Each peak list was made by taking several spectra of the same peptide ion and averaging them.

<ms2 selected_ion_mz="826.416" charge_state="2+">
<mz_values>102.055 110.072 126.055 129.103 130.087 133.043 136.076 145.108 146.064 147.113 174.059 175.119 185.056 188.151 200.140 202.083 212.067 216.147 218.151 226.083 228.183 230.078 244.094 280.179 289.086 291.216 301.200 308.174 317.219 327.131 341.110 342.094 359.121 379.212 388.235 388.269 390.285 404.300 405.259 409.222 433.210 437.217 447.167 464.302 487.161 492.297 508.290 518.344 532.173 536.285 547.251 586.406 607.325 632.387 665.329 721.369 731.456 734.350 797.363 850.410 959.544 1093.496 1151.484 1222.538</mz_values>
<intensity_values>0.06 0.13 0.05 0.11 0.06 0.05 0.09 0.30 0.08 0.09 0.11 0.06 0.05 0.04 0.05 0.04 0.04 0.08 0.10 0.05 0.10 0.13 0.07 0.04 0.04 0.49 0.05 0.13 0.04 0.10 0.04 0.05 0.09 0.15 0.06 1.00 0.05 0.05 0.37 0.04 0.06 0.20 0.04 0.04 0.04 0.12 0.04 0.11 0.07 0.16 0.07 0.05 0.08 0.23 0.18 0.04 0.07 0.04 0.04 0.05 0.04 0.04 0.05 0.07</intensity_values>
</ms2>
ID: [iTRAQ4plex]-YEVEC[Carbamidomethyl]PDNIPK[iTRAQ4plex]
P(correct): 99%
Explained intensity: 45%
Cleavages seen: 7 of 10
Residues the ladder does not order: C5-N8
Marked peaks:
immonium E 102.055
immonium C(cam) 133.043
immonium Y 136.076
cleaved tag 145.108
a1 280.179
y1 291.216
b1 308.174
int PDN 327.131
y2 388.269
a2 409.222
b2 437.217
int C[Carbamidomethyl]PDN 487.161
a3 508.290
b3 536.285
b4 665.329
b8 1151.484

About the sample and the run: The sample material stems from Plasmodium falciparum. Fragmented using HCD.